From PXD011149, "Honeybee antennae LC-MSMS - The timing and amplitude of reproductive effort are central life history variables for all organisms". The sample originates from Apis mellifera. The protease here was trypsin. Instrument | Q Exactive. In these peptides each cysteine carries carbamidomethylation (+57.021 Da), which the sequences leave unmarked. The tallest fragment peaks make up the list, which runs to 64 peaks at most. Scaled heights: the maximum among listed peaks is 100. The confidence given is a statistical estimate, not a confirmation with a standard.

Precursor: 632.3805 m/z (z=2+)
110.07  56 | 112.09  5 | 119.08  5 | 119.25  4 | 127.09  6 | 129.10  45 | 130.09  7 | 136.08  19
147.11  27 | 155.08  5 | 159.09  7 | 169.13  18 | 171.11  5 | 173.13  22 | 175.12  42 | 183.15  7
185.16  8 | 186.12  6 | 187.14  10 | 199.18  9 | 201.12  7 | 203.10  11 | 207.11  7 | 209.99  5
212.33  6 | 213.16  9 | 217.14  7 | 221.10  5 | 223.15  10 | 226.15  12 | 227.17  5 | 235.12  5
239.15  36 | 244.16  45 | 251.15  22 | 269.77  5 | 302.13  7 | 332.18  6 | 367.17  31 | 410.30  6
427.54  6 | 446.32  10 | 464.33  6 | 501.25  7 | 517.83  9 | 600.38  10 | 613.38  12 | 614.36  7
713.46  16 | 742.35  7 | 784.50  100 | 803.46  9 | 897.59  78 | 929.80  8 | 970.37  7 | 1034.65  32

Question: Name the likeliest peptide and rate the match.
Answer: TQHLALAQLLR
Confidence: 99%
Runners-up: none in contention

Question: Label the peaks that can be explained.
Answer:
immonium H: 110.07
immonium R-NH3: 112.09
y1: 175.12
internal LL-CO: 199.18
internal HL-CO: 223.15
internal LL: 227.17
internal HL: 251.15
b3: 367.17
y9²⁺: 517.83
y5: 600.38
y7: 784.50
y8: 897.59
y9: 1034.65

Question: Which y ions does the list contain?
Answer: y1, y5, y7, y8 and y9.

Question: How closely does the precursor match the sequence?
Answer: Theory gives m/z 632.3802; the error is then +0.4 ppm.

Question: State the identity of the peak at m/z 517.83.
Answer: m/z 517.83 is assigned as y9²⁺, that is, the last 9 residues (HLALAQLLR), charge 2+.

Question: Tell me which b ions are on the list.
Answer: b3.